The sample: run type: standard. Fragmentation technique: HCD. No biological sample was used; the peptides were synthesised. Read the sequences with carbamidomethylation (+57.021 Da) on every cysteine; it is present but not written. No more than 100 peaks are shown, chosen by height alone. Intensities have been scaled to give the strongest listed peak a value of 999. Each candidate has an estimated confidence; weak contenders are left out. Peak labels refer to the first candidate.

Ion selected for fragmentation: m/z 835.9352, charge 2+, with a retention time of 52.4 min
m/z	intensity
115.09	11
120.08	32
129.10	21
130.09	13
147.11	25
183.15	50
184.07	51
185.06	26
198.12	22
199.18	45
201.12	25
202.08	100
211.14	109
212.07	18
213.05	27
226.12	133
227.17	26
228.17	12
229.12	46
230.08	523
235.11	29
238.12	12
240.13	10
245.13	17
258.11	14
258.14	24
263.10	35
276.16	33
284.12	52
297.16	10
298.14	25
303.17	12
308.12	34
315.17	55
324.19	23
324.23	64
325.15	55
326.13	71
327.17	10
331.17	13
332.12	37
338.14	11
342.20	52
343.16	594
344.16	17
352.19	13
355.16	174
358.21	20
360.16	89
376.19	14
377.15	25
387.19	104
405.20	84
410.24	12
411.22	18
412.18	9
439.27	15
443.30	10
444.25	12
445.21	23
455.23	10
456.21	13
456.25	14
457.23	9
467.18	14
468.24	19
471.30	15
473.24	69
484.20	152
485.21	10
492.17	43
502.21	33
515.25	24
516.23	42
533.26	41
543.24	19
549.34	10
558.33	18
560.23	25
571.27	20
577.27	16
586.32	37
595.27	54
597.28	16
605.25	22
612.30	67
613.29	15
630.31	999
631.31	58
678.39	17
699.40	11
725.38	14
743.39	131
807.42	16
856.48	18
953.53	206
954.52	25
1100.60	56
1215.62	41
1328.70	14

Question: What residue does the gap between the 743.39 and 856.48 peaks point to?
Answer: The gap equals 113.09 and corresponds to leucine or isoleucine (L/I), which has a residue mass of 113.08.

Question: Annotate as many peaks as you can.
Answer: 120.08 imm F, 129.10 y1-H2O, 130.09 y1-NH3, 147.11 y1, 183.15 PL-CO internal, 198.12 PQ-CO internal, 199.18 LI-CO internal, 201.12 DL-CO internal, 202.08 a2, 211.14 PL internal, 212.07 b2-H2O, 213.05 b2-NH3, 226.12 PQ internal, 227.17 LI internal, 229.12 DL internal, 230.08 b2, 235.11 DF-CO internal, 245.13 FP internal, 258.11 QE internal, 258.14 y2-H2O, 263.10 DF internal, 276.16 y2, 315.17 a3, 324.23 PLL internal, 325.15 b3-H2O, 326.13 b3-NH3, 342.20 DLI internal, 343.16 b3, 344.16 b3 isotope, 355.16 PQE internal, 358.21 FPL internal, 360.16 DFP internal, 376.19 IDF internal, 387.19 y3-H2O, 405.20 y3, 456.25 b4, 468.24 LPQE internal, 471.30 FPLL internal, 473.24 IDFP internal, 484.20 PQEE internal, 485.21 PQEE internal isotope, 515.25 y4-H2O, 516.23 y4-NH3, 533.26 y4, 549.34 PLLPQ internal, 571.27 b5, 612.30 y5-H2O, 630.31 y5, 631.31 y5 isotope, 678.39 PLLPQE internal, 725.38 y6-H2O, 743.39 y6, 856.48 y7, 953.53 y8, 1100.60 y9, 1215.62 y10, 1328.70 y11

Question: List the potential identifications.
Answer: NDLIDFPLLPQEEK
Est. probability: 99%

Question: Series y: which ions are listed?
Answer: y1, y2, y3, y4, y5, y6, y7, y8, y9, y10 and y11.

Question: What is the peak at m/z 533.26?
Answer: m/z 533.26 is assigned as y4, that is, the last 4 residues (QEEK), charge 1+.

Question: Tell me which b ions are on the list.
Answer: b2, b3, b4 and b5.